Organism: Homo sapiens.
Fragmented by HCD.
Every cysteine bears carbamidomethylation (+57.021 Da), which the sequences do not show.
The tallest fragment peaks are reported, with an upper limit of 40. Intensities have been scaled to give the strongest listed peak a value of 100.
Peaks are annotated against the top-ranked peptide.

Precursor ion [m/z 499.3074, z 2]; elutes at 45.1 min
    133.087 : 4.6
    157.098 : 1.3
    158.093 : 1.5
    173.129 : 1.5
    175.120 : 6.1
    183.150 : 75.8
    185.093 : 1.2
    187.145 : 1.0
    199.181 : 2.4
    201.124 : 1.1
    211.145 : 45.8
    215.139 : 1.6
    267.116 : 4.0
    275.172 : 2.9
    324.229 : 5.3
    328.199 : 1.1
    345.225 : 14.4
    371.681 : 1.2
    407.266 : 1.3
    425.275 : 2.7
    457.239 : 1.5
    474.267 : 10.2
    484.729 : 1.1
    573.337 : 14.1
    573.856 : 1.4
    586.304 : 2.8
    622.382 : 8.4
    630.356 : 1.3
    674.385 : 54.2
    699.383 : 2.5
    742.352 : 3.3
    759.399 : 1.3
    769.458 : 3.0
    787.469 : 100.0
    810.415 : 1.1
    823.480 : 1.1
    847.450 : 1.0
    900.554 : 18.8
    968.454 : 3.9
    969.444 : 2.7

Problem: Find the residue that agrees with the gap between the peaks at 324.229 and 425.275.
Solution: The residue matching the gap of 101.046 is threonine (T), residue mass 101.048.

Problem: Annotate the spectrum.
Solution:
787.469	y7
183.150	a2
674.385	y6
211.145	b2
900.554	y8
345.225	y3
573.337	y5
474.267	y4
175.120	y1
324.229	b3
769.458	y7-H2O
425.275	b4
215.139	internal IT
173.129	internal TV-CO
457.239	y4-NH3
158.093	y1-NH3
407.266	b4-H2O
201.124	internal TV
328.199	y3-NH3
187.145	internal IT-CO

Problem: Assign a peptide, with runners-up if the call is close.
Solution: PIITVEGLR
Reliability: near certain, 99%
Close rivals: none

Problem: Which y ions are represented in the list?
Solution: y1, y3, y4, y5, y6, y7 and y8.

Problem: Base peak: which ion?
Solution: The peak at m/z 787.469 is y7: the last 7 residues (ITVEGLR), charge 1+.

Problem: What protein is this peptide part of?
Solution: Cysteine-rich protein 2-binding protein (KAT14, Q9H8E8), residues 236 to 244.